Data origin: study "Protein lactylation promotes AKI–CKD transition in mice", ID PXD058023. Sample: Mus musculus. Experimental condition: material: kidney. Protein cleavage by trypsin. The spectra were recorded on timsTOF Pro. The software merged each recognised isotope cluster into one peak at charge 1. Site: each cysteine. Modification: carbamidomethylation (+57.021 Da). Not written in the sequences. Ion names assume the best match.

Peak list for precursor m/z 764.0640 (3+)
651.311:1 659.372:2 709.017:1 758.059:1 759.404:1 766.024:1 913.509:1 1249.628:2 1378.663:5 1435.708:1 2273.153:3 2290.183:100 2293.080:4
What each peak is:
y5 659.372
precursor-H2O^3 758.059
b10 1249.628
b11 1378.663
b12 1435.708
precursor 2290.183
Leading candidate: EAHLK[hydroxyisobutyryl]HTAFQEGPVLELER [less likely]